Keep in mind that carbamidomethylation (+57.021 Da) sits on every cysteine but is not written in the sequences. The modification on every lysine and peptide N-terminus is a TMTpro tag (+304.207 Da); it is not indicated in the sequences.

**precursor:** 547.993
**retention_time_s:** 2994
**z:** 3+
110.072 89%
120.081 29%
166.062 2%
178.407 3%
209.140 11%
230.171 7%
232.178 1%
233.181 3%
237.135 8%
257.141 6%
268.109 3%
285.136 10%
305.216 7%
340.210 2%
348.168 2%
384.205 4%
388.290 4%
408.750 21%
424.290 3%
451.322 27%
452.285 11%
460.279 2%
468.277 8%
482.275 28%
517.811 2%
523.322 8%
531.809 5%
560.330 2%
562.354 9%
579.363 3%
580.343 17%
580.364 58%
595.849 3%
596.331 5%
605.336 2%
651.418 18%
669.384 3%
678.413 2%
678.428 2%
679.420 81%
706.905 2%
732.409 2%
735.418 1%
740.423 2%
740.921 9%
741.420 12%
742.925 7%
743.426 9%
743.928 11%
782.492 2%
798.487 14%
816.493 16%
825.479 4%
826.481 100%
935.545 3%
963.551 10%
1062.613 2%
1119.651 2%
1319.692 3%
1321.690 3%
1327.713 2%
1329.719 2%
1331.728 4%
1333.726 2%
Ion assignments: 451.322 y1 +K | 580.364 y2 +E | 816.493 y4 +HV | 408.750 y4++ | 1119.651 y7 +GVF | 560.330 y7++ | 595.849 y8++ +A | 452.285 b1 +F | 523.322 b2 +A | 580.343 b3 +G | 679.420 b4 +V | 826.481 b5 +F | 482.275 b6++ +H | 1062.613 b7 +V | 531.809 b7++ | 596.331 b8++ +E | 562.354 y2-H2O | 798.487 y4-H2O | 424.290 a1 | 651.418 a4 | 209.140 int HV-CO | 237.135 int HV | 257.141 int FH-CO | 285.136 int FH | 384.205 int VFH | 110.072 immonium H | 120.081 immonium F | 305.216 tag ion
Sequence: FAGVFHVEK [99%]
PTMs: only the fixed ones; Theoretical neutral mass: 1640.9536 Da; Intensity explained: 81%; Bond coverage: 8 of 8; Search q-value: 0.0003; Protein: CD44 antigen (CD44, P16070); Protein positions: 30-38; Measured neutral mass: 1640.957 Da; Order not fixed by the main ion series: none

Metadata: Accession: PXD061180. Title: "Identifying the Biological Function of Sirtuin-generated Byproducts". In terms of species, the sample is from Homo sapiens. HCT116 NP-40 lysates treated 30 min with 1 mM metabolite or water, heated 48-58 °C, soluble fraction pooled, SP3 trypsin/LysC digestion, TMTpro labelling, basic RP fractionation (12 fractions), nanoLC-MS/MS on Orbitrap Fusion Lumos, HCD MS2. Conditions of this sample: strain: HCT116; material: cell lysate; extract: soluble fraction after 48-58 °C heat gradient; multiplexed treatments: water control, O-acetyl-ADP-ribose, ADP-ribose, nicotinamide, NAD, AMP (1 mM each). Enzyme: trypsin. Note that the data were acquired on Orbitrap Fusion Lumos with HCD fragmentation.